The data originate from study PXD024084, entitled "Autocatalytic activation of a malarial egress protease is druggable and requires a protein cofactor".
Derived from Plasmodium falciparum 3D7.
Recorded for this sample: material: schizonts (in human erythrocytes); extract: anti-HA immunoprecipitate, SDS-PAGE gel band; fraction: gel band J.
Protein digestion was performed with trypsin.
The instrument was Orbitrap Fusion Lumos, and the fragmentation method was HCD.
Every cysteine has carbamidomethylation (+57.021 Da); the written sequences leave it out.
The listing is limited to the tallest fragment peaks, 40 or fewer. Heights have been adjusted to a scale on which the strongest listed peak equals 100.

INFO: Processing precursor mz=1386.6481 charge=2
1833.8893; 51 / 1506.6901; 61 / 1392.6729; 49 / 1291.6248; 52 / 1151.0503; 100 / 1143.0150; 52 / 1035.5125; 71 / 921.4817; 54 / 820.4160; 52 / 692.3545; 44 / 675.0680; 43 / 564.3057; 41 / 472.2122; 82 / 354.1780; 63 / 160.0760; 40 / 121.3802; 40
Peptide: TQQNPQQNAQQNTQQNTQQQSTTK
Certainty: probable, 90%
PTMs: none
Theoretical neutral mass: 2771.2819 Da
Intensity explained: 81%
Backbone bonds with an ion: 10 of 23
Order taken from the database: T1-N4, P5-N8, A9-Q11, Q20-K24
Explained peaks: y5 = 564.3057, y6 = 692.3545, y7 = 820.4160, y8 = 921.4817, y9 = 1035.5125, y11 = 1291.6248, y12 = 1392.6729, y13 = 1506.6901, y16 = 1833.8893, y20^2 = 1151.0503, b4 = 472.2122, internal PQQ = 354.1780